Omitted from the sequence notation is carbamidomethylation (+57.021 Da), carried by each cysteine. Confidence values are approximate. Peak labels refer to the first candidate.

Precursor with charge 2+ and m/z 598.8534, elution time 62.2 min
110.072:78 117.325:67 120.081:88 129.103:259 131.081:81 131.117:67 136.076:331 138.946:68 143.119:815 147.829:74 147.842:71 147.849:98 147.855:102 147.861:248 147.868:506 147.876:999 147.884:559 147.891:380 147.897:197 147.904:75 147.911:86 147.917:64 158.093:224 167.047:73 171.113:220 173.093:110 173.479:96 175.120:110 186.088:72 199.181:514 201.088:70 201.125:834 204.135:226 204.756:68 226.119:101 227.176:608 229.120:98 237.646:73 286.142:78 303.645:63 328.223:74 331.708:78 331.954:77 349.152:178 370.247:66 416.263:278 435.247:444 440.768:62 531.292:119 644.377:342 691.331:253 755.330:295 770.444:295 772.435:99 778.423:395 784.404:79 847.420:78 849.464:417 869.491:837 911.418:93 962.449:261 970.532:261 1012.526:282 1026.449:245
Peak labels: 175.12 y1 +R; 416.26 y4 +GLA; 531.29 y5 +D; 644.38 y6 +I; 772.44 y7 +Q; 869.49 y8 +P; 435.25 y8++; 970.53 y9 +T; 227.18 b2 +IL; 328.22 b3 +T; 158.09 y1-NH3; 199.18 a2
Best match: ILTPQIDGLAR (prob. 99%)
PTMs: none; Chemical formula: C53H93N15O16; Monoisotopic mass: 1195.6925 Da; Precursor mass error: -0.2 ppm; Backbone bonds with an ion: 7 of 10; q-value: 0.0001; Source protein: Iron-sulfur cluster-binding protein (DVU_1782, Q72B56); Location: 344-354; Species: Nitratidesulfovibrio vulgaris; Residues whose order the peaks leave open: G8-A10
Probably co-isolated: GIDGVMM(ox)LGCK [z=2] - 171.11 b2; 286.14 b3; 755.33 y6; 911.42 y8; 1026.45 y9

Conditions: Organism(s): Nitratidesulfovibrio vulgaris str. Hildenborough. Recorded for this sample: strain: Hildenborough DSM 644; material: whole cell pellet; treatment: no sulfamethoxazole; dose: 0 µM; medium: hydrogen, acetate, sulfate; time: day 31, late stationary phase; extract: tryptic digest of crude extract. The protease here was trypsin. Instrument: Orbitrap Fusion; fragmentation: HCD.